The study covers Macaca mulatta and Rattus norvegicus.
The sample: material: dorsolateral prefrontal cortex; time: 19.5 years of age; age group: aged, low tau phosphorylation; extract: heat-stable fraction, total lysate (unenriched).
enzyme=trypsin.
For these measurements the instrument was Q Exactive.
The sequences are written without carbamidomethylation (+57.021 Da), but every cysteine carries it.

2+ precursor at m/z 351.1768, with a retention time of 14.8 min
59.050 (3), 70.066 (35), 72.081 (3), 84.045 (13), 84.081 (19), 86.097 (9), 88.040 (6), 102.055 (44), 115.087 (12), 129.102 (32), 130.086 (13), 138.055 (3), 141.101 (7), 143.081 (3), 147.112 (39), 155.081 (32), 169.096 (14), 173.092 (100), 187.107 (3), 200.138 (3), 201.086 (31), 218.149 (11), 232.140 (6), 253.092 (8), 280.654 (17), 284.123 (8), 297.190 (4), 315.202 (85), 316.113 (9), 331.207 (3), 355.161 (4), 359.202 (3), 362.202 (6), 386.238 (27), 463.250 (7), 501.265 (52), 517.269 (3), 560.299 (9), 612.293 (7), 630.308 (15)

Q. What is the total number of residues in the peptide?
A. The peptide has 7 residues.

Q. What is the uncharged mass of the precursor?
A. The neutral mass is 700.339 Da, from (m/z − 1.00728) × 2.

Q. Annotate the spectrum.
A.
| m/z | ion |
|---|---|
| 147.112 | y1 |
| 218.149 | y2 |
| 315.202 | y3 |
| 386.238 | y4 |
| 501.265 | y5 |
| 630.308 | y6 |
| 201.086 | b2 |
| 316.113 | b3 |
| 129.102 | y1-18 |
| 130.086 | y1-17 |
| 200.138 | y2-18 |
| 297.190 | y3-18 |
| 612.293 | y6-18 |
| 173.092 | a2 |
| 141.101 | AP-28 internal |
| 169.096 | AP internal |
| 284.123 | DAP internal |
| 355.161 | DAPA internal |
| 70.066 | imm. P |
| 84.045 | imm. E-18 |
| 84.081 | imm. K-17 |
| 88.040 | imm. D |
| 102.055 | imm. E |

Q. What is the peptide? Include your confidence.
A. AEDAPAK
Est. probability: 99%

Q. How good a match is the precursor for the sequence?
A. The m/z calculates to 351.1769, so the error is -0.2 ppm.

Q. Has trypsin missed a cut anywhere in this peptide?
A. None.

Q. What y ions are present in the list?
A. y1, y2, y3, y4, y5 and y6.

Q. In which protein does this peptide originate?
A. Neuromodulin (EGK_11312, G7MKD0, Macaca mulatta), residues 193 to 199 (other genes whose proteins hold it: 1).